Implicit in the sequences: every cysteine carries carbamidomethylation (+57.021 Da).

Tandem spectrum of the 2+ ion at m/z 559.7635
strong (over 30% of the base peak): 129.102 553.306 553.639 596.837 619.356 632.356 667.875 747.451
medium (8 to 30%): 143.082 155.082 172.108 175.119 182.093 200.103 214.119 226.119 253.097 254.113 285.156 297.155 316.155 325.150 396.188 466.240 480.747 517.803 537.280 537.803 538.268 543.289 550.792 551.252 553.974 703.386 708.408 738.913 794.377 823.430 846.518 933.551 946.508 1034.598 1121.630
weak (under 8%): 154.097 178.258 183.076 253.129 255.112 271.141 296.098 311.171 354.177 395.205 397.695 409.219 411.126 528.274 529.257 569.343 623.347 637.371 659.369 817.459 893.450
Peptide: [+43.0058]-DHDASVYLR, probability 80%
Fragment matches: 175.12 (y1) | 296.10 (b2) | 411.13 (b3) | 480.75 (y8^2) | 551.25 (precursor-NH3^2) | 619.36 (y5-H2O) | 637.37 (y5) | 708.41 (y6) | 823.43 (y7)

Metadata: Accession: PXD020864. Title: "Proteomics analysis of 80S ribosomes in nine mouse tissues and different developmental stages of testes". The sample was prepared from Mus musculus. The sample: material: liver; time: adult; extract: 80S ribosome (monosome) proteins. Peptides were generated by digestion with trypsin. The spectra come from Orbitrap Fusion Lumos, and fragmentation was by HCD.